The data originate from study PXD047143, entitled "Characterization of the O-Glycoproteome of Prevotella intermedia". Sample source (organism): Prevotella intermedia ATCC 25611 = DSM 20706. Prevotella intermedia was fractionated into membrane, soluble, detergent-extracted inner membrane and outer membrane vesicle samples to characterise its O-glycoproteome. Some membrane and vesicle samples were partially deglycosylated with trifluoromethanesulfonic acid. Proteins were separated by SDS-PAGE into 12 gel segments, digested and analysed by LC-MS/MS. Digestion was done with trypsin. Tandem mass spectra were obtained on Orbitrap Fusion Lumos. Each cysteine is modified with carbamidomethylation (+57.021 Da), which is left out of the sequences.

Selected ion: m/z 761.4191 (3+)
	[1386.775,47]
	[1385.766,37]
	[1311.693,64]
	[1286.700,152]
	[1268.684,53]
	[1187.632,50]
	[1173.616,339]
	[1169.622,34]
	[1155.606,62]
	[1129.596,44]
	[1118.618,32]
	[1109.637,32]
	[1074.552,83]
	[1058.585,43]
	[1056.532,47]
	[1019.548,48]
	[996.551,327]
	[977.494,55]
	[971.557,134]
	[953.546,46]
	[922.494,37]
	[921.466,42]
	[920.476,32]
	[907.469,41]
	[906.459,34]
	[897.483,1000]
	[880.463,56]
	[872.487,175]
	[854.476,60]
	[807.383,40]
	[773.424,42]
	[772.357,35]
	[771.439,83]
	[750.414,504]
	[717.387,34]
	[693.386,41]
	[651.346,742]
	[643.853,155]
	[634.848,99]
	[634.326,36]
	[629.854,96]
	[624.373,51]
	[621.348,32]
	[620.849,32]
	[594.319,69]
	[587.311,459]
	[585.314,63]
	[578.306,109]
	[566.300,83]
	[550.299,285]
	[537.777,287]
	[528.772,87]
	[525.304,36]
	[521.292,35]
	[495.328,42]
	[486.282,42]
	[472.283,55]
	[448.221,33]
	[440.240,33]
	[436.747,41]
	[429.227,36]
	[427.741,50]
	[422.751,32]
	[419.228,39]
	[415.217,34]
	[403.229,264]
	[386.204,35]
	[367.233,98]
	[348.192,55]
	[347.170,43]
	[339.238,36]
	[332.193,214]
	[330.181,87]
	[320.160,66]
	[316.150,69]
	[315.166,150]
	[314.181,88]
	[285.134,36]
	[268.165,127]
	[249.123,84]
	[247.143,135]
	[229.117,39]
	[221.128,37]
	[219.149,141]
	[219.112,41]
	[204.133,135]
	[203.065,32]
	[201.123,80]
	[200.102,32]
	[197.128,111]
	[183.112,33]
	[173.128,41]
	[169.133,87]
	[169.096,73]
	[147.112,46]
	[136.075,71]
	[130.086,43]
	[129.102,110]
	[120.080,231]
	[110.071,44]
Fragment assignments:
120.080  immonium F
129.102  y1-H2O
130.086  y1-NH3
147.112  y1
169.096  internal-PA
169.133  a2
173.128  internal-TV-CO
183.112  internal-TV-H2O
197.128  b2
200.102  internal-AQ
201.123  internal-TV
203.065  internal-SD
204.133  y2
219.112  internal-FA
219.149  internal-VF-CO
221.128  internal-FT-CO
229.117  internal-DL
247.143  internal-VF
249.123  internal-FT
268.165  b3
314.181  y3-H2O
315.166  y3-NH3
316.150  internal-SDL
320.160  internal-TFA
330.181  internal-FTV-H2O
332.193  y3
339.238  a4
347.170  internal-FAQ
348.192  internal-FTV
367.233  b4
386.204  y4-NH3
403.229  y4
415.217  internal-VSDL
419.228  internal-VTFA
427.741  b8-H2O(2+)
436.747  b8(2+)
440.240  y8-H2O(2+)
448.221  internal-TFAQ
486.282  b9(2+)
495.328  b5
525.304  internal-PAVKE
550.299  y5
578.306  b11-H2O(2+)
587.311  b11(2+)
624.373  b6
634.848  b12-H2O(2+)
643.853  b12(2+)
651.346  y6
693.386  b13(2+)
750.414  y7
771.439  b7
854.476  b8-H2O
872.487  b8
880.463  y8-NH3
897.483  y8
953.546  b9-H2O
971.557  b9
996.551  y9
1058.585  b10
1109.637  y10
1155.606  b11-H2O
1173.616  b11
1268.684  b12-H2O
1286.700  b12
1311.693  y12
1385.766  b13
1386.775  b13 13C
Possible identities: {"VPAVKEFTVSDLVFVTFAQGK": "99%"}
Modifications: none; Molecular formula: C108H168N24O30; Calculated mass: 2281.2358 Da; Observed mass: 2281.235 Da; Peptide ends: one end was not made by the enzyme; Stretches of unproven order: V1-P2